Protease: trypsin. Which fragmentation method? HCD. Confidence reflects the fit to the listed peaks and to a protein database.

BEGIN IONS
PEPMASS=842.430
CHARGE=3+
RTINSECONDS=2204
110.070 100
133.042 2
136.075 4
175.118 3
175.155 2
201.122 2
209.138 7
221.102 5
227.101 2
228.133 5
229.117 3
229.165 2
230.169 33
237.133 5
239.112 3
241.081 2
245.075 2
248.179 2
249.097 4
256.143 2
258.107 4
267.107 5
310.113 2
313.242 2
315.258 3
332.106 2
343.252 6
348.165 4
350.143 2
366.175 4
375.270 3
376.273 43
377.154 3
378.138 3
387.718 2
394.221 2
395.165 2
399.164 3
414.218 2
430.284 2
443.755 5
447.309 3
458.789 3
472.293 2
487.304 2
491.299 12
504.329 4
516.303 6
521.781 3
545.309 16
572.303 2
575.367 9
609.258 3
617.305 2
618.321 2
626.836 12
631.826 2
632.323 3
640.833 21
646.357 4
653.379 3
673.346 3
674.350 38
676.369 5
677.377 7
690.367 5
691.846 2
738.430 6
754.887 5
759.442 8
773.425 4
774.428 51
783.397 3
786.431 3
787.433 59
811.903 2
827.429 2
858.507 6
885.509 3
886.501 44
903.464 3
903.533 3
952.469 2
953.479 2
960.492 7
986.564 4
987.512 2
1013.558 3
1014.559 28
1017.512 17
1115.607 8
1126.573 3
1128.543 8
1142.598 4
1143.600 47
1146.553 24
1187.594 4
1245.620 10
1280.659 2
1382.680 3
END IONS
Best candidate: [+229.1629]-LSDELVQEHVEGGEPWDK[+229.1629]
Estimated confidence: near certain, 99%
Molecular formula: C106[13C]8H175N25[15N]2O37
Explained intensity: 83%
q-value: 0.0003
Marked peaks: 110.07 immonium H, 201.12 VE-CO internal, 209.14 HV-CO internal, 227.10 EP internal, 228.13 VQ internal, 229.12 VE internal, 230.17 cleaved tag, 237.13 HV internal, 239.11 EH-CO internal, 245.08 DE internal, 249.10 EH-H2O internal, 258.11 QE internal, 267.11 EH internal, 315.26 a1+, 332.11 SDE internal, 343.25 b1+, 348.17 EHV-H2O internal, 366.18 EHV internal, 376.27 y1+, 377.15 QEH-H2O internal, 387.72 y4++, 395.17 QEH internal, 399.16 PWD internal, 430.28 b2+, 491.30 y2+, 545.31 b3+, 631.83 b9-H2O++, 632.32 b9-NH3++, 640.83 b9++, 646.36 a4+, 674.35 b4+, 677.38 y3+, 690.37 b10++, 691.85 y10++, 754.89 b11++, 759.44 a5+, 774.43 y4+, 783.40 b12++, 787.43 b5+, 811.90 b13++, 858.51 a6+, 886.50 b6+, 903.46 y5+, 960.49 y6+, 986.56 a7+, 1014.56 b7+, 1017.51 y7+, 1115.61 a8+, 1126.57 b8-NH3+, 1128.54 y8-H2O+, 1143.60 b8+, 1146.55 y8+, 1245.62 y9+, 1280.66 b9+, 1382.68 y10+